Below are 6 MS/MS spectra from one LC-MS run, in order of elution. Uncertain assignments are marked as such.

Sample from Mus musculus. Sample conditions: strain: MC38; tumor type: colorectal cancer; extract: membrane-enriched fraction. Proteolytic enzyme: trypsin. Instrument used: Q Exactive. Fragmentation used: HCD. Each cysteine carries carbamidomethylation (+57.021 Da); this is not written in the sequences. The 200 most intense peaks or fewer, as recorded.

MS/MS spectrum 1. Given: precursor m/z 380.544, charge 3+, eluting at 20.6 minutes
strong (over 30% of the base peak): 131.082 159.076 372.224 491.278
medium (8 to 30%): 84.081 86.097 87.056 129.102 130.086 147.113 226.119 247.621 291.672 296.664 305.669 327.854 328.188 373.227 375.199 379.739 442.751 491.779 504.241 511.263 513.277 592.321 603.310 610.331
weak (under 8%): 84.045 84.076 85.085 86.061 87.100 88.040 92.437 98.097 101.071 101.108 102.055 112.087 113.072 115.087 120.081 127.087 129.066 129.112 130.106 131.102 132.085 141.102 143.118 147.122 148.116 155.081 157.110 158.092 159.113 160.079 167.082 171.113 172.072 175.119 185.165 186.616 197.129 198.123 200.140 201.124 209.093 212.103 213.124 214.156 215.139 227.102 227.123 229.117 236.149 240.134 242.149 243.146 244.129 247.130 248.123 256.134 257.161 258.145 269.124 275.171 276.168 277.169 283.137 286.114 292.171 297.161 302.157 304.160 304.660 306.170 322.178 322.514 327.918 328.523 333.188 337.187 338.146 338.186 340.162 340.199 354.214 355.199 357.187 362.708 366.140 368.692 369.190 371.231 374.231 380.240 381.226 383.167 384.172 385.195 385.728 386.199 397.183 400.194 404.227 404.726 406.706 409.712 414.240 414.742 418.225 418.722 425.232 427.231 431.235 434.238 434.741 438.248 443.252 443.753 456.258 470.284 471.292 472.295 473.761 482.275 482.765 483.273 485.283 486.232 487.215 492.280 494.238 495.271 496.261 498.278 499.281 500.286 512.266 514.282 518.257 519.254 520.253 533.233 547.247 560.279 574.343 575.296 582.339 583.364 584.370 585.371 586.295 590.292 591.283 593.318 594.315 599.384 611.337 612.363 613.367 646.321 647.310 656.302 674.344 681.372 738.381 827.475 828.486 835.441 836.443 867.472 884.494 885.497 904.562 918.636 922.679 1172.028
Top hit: SAPGGGNKVPQK [99%]
Annotation:
Imm-Q-NH3 84.045
Imm-K-NH3 84.081
Imm-K-NH3 iso1 85.085
Imm-N 87.056
Imm-Q 101.071
Imm-K 101.108
int. PG-CO 127.087
y1-H2O 129.102
y1-NH3 130.086
y1-H2O iso1 130.106
a2 131.082
a2 iso1 132.085
y1 147.113
y1 iso1 148.116
int. PG 155.081
b2 159.076
b2 iso1 160.079
int. GN 172.072
y3++ 186.616
int. VP 197.129
int. PQ-CO 198.123
int. PGG 212.103
int. PQ 226.119
int. PQ iso1 227.123
y4++ 236.149
int. NK 243.146
y2-H2O 257.161
y2-NH3 258.145
int. PGGG 269.124
y2 275.171
int. APGG 283.137
int. GGGN 286.114
y10+++ 327.854
y10+++ iso1 328.188
y10+++ iso2 328.523
y3-H2O 354.214
y3-NH3 355.199
int. GGNK 357.187
y3 372.224
y3 iso1 373.227
y3 iso2 374.231
int. PGGGN 383.167
int. PGGGN iso1 384.172
y7++ 385.728
y8++ 414.240
y8++ iso1 414.742
y9-NH3++ 434.238
y9-NH3++ iso1 434.741
y9++ 442.751
y9++ iso1 443.252
y9++ iso2 443.753
y4 471.292
y4 iso1 472.295
y10-NH3++ 482.765
y10++ 491.278
y10++ iso1 491.779
y10++ iso2 492.280
int. PGGGNK 511.263
int. PGGGNK iso1 512.266
y5 599.384
y8 827.475
y9-NH3 867.472
y9 884.494
y9 iso1 885.497

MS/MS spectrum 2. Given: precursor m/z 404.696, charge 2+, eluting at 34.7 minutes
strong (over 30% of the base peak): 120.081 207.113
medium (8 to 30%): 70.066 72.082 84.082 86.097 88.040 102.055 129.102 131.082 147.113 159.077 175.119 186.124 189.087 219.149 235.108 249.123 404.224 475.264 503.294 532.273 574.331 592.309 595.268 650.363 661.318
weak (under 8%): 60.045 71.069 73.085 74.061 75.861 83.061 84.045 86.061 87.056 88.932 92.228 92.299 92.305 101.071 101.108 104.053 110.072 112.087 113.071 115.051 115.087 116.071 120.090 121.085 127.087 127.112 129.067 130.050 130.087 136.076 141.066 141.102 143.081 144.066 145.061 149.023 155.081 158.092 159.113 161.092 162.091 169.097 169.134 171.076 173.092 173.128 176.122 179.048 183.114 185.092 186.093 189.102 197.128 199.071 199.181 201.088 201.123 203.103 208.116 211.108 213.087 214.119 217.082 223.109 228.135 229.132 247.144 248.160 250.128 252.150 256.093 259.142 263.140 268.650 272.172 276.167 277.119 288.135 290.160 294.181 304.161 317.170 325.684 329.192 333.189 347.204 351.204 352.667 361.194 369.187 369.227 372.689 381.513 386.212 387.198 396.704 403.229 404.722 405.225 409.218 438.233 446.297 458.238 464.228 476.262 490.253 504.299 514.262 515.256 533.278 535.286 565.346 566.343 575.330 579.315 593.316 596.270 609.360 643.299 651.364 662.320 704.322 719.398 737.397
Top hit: DTGPSGFK [95%]
Annotation:
Imm-S 60.045
Imm-P 70.066
Imm-P iso1 71.069
Imm-T 74.061
Imm-K-NH3 84.082
a1 88.040
Imm-K 101.108
Imm-F 120.081
Imm-F iso1 121.085
y1-H2O 129.102
y1-NH3 130.087
y1 147.113
a2 189.087
b2-H2O 199.071
y4-NH3++ 211.108
b2 217.082
b3-H2O 256.093
y5-H2O++ 259.142
y2 294.181
y3-H2O 333.189
y3 351.204
y4 438.233
y5 535.286
y6 592.309
y6 iso1 593.316

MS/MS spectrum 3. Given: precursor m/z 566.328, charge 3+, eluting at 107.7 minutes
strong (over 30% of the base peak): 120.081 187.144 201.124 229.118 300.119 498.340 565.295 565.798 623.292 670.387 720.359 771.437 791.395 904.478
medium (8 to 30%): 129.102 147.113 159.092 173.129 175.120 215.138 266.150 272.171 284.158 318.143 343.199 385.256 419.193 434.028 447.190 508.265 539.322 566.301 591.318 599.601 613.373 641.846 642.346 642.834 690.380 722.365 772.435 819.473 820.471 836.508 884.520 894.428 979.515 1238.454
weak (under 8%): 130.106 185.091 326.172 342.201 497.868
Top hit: TIQTIQGAITGDILPR [99%]
Annotation:
y1 175.120
a2 187.144
b2 215.138
y2 272.171
b3-NH3 326.172
int. DIL 342.201
b3 343.199
y3 385.256
y4 498.340
b5-H2O 539.322
y5 613.373
y6 670.387
y7 771.437
y7 iso1 772.435
y8 884.520

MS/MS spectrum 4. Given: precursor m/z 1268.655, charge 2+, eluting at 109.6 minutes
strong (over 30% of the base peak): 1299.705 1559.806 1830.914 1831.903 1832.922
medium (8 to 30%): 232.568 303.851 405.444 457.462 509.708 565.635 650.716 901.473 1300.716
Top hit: LASFSLSPSSPYPTTVGPVESSGLR [60%]
Annotation:
y9 901.473
y13 1299.705
y13 iso1 1300.716
y15 1559.806
y18 1830.914
y18 iso1 1831.903
y18 iso2 1832.922

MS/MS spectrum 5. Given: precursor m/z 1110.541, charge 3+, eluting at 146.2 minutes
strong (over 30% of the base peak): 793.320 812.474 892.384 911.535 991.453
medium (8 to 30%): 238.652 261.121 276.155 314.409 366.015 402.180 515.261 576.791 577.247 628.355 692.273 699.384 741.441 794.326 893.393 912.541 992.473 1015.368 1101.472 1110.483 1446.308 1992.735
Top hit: CLQLILAVLSPVTNEDEDDNVVVTDDADEK [90%]
Annotation:
y2 276.155
b3 402.180
b4 515.261
y5 577.247
b5 628.355
y6 692.273
b6 741.441
y7 793.320
y7 iso1 794.326
b7 812.474
y8 892.384
y8 iso1 893.393
b8 911.535
b8 iso1 912.541
y9 991.453
y20-NH3++ 1101.472

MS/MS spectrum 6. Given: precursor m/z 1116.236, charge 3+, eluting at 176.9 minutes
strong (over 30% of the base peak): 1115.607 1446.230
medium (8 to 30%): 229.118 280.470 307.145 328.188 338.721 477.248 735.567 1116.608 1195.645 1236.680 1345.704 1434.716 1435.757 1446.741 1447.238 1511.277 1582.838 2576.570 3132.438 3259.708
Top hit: LDVENSSDVAVSVLHSLFSMTPLSELVGICK [60%]
Annotation:
b2 229.118
y2 307.145
b3 328.188
y4 477.248
y13 1434.716